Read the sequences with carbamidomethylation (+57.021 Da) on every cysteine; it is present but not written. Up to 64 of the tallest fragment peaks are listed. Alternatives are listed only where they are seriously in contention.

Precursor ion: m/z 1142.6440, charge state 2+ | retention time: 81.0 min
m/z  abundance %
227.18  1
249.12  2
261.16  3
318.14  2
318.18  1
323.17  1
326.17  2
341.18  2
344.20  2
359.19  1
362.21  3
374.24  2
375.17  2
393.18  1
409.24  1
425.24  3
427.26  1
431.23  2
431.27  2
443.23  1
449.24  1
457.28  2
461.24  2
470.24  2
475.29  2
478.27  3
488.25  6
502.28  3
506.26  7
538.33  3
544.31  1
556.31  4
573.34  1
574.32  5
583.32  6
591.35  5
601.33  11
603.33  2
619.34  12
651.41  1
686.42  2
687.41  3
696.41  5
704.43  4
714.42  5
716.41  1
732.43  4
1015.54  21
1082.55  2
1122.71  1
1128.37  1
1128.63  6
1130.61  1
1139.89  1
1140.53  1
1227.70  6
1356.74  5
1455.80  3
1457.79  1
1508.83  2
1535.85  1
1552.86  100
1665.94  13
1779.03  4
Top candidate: LGSTFLLPVEVIPMALTPVMR (prob. 0.99)
Chemical formula: C106H178N24O27S2
Calculated monoisotopic mass: 2283.2735 Da
Error: -0.0 ppm
Share of listed intensity explained: 81%
Cleavages seen: 12 of 20
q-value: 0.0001
Protein match: Ribose-5-phosphate isomerase A (rpiA, Q55766)
Residues: 134-154
Protein's organism: Synechocystis sp.
Precursor neutral mass: 2283.273 Da
Fragment matches: 502.28 y4, 603.33 y5, 716.41 y6, 1015.54 y9, 1128.63 y10, 1227.70 y11, 1356.74 y12, 1455.80 y13, 1552.86 y14, 1665.94 y15, 1779.03 y16, 359.19 b4, 506.26 b5, 619.34 b6, 732.43 b7, 341.18 b4-H2O, 488.25 b5-H2O, 601.33 b6-H2O, 714.42 b7-H2O, 478.27 a5, 591.35 a6, 704.43 a7, 227.18 internal LL, 249.12 internal TF, 261.16 internal FL, 326.17 internal PVE, 344.20 internal TFL-H2O, 362.21 internal TFL, 374.24 internal FLL, 393.18 internal GSTF, 425.24 internal PVEV, 449.24 internal STFL, 475.29 internal TFLL, 538.33 internal PVEVI

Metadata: Species sampled: Synechocystis sp. PCC 6803 substr. GT-I. Sample conditions: strain: PCC 6803 substrain GT-I; material: cells; medium: BG-11; setting: turbidostat photobioreactor, artificial day-night light regime, 7% CO2. Peptides were generated by digestion with trypsin. Spectra were recorded on Q Exactive HF using HCD fragmentation.